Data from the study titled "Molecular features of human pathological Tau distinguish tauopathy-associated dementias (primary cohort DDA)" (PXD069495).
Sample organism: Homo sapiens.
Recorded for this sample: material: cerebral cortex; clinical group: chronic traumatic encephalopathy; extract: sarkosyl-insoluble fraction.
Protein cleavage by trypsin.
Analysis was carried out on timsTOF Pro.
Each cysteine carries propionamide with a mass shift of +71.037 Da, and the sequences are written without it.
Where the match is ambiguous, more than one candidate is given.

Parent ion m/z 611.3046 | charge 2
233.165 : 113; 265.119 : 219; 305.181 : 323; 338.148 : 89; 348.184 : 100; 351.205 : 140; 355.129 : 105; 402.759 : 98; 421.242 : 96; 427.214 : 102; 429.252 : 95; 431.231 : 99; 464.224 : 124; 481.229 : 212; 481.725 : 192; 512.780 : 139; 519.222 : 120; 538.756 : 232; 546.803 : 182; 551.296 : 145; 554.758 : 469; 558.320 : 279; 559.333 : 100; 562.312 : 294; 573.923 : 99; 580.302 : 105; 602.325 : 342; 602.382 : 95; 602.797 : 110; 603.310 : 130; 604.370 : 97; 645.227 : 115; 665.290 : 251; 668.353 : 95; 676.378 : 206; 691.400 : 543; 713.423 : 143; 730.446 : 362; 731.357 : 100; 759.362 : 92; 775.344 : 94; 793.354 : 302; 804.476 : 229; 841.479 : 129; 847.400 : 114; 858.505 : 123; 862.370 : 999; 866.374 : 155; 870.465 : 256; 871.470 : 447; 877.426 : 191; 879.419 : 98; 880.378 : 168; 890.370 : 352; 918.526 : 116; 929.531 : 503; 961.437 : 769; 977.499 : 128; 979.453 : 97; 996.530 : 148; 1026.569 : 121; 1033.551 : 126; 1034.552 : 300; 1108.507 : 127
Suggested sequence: no reliable match